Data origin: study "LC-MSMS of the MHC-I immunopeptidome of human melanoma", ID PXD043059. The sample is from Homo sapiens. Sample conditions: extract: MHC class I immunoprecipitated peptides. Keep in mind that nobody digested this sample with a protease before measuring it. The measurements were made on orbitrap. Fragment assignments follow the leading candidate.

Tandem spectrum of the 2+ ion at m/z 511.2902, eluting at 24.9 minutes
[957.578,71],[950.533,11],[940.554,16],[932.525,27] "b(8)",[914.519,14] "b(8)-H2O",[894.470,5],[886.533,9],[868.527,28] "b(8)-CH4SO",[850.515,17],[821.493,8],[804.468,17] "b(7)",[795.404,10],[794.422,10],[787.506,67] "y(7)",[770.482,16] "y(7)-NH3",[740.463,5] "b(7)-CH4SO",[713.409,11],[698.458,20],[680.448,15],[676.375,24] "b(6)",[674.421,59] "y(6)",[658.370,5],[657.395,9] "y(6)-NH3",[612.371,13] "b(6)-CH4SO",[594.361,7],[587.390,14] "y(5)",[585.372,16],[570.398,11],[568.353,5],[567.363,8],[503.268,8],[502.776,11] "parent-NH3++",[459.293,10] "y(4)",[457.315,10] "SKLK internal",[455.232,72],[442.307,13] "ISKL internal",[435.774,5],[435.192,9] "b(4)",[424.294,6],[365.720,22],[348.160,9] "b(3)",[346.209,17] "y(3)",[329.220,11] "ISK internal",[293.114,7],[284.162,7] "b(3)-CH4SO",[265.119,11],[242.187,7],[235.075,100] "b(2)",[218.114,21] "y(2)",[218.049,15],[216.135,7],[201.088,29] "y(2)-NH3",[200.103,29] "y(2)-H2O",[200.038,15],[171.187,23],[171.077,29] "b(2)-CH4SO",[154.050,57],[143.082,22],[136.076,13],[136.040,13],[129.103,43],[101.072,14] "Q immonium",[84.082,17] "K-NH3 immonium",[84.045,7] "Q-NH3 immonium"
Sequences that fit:
#1 SM[Oxidation]ISKLKQA 99%
PTMs: oxidation on M2 | Formula: C43H80N12O14S | Precursor mass error: +2.0 ppm | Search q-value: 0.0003 | Protein's organism: Homo sapiens